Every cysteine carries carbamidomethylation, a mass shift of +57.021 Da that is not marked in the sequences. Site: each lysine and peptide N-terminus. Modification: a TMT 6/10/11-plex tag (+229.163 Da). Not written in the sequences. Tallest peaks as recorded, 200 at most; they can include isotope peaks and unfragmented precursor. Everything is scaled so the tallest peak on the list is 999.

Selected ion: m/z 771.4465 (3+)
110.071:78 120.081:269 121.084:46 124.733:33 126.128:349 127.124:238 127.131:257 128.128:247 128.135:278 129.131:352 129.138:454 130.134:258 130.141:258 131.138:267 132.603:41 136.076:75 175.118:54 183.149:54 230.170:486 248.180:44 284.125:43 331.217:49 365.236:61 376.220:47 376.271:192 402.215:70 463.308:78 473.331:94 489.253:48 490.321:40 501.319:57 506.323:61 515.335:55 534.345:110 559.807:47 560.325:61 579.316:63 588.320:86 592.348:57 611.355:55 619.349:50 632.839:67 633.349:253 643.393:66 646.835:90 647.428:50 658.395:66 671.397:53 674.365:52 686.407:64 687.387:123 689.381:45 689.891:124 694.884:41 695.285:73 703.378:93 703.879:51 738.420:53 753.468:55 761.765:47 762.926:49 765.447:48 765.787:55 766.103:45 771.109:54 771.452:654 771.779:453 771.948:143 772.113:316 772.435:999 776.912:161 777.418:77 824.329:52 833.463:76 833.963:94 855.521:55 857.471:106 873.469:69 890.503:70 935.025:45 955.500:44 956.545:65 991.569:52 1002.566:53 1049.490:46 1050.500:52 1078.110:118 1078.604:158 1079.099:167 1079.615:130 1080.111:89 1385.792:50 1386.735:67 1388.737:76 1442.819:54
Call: TLAQLNPESSLFIIASK, carrying a sodium ion in place of a proton (+21.982 Da) at an undetermined site
Match confidence: 90%
Alternatives: none close
Species: Homo sapiens | Observed mass: 2311.318 Da
Fragment matches: 120.081 (immonium F); 121.084 (immonium F 13C); 126.128 (tag reporter); 127.124 (tag reporter); 127.131 (tag reporter); 128.128 (tag reporter); 128.135 (tag reporter); 129.131 (tag reporter); 129.138 (tag reporter); 130.134 (tag reporter); 130.141 (tag reporter); 131.138 (tag reporter); 230.170 (tag ion); 331.217 (b1); 376.271 (y1); 463.308 (y2); 515.335 (b3); 534.345 (y3); 643.393 (b4); 647.428 (y4); 765.447 (p-H2O+++); 765.787 (p-H2O+++ 13C); 890.503 (y14-H2O++); 935.025 (y15++); 991.569 (y16++); 1388.737 (b11-NH3); 1442.819 (y11)

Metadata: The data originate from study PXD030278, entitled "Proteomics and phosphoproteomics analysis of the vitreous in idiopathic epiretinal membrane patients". The sample was obtained from Homo sapiens. The peptides result from digestion with trypsin. Measured on Orbitrap Exploris 480 (HCD).